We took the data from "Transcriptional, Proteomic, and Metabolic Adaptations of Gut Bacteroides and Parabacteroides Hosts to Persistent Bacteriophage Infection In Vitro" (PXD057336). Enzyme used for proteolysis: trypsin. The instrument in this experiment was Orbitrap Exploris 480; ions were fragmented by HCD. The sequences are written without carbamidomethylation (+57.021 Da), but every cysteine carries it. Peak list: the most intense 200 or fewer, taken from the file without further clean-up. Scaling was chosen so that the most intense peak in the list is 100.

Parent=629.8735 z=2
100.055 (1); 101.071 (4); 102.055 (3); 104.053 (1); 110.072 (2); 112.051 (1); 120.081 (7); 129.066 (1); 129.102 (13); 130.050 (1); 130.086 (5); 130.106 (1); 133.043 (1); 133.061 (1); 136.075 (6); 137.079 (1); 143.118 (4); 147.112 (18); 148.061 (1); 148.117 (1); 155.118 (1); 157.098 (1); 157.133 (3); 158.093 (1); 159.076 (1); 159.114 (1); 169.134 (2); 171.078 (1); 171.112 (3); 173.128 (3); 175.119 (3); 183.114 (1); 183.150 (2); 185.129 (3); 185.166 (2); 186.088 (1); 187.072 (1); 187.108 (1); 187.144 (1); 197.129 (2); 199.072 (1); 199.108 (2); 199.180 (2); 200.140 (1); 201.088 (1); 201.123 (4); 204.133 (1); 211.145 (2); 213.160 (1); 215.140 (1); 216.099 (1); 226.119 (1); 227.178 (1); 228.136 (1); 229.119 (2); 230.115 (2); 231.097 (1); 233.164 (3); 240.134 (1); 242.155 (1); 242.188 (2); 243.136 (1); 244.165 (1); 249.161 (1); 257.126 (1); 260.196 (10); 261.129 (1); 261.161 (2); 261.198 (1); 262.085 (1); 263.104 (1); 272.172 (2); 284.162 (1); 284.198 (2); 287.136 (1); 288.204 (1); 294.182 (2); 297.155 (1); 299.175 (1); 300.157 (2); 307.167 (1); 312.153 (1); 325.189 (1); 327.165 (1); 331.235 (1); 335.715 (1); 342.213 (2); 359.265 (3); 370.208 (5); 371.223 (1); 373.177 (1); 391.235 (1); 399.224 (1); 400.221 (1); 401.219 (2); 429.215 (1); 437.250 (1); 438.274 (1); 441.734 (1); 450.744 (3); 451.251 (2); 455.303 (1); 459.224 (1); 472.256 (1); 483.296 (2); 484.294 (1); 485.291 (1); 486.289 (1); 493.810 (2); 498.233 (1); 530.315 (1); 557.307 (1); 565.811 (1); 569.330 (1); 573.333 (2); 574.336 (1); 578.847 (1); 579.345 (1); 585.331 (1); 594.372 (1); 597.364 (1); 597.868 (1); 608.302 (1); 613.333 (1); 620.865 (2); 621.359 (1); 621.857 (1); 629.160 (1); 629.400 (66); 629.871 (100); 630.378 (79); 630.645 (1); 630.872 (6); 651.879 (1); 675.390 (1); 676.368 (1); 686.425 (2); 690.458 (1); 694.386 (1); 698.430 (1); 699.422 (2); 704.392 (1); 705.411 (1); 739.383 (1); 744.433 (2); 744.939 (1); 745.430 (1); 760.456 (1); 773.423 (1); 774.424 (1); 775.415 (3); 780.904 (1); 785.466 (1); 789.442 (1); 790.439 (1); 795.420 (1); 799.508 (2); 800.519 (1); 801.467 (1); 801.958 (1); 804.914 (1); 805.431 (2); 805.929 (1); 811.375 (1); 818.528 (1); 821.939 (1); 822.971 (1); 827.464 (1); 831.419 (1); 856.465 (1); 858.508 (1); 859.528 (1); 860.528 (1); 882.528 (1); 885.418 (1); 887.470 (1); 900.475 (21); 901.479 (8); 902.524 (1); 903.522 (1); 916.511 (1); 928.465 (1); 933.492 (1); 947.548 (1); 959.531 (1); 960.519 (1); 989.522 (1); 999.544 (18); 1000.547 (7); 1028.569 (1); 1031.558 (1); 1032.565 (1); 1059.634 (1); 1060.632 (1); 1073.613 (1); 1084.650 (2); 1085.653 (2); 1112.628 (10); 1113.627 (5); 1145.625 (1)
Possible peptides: {"SLRDIISDVIK": "99%"}
Calculated monoisotopic mass: 1257.7293 Da
Intensity explained: 40%
Cleavages seen: 7 of 10
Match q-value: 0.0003
Order not fixed by the main ion series: S1-L2, I6-D8
Annotation: 629.871 [p^2], 900.475 [b8], 147.112 [y1], 999.544 [b9], 129.102 [y1-H2O], 260.196 [y2], 1112.628 [b10], 901.479 [b8 13C], 1000.547 [b9 13C], 130.086 [y1-NH3], 1113.627 [b10 13C], 201.123 [b2], 450.744 [b8^2], 359.265 [y3], 173.128 [a2], 620.865 [p-H2O^2], 242.188 [y2-H2O], 902.524 [y8], 183.114 [b2-H2O], 148.117 [y1 13C], 903.522 [y8 13C], 621.359 [p-NH3^2], 472.256 [b4], 441.734 [b8-H2O^2], 130.106 [y1-H2O 13C], 585.331 [b5], 261.198 [y2 13C], 621.857 [p-NH3^2 13C], 284.162 [b5-H2O^2]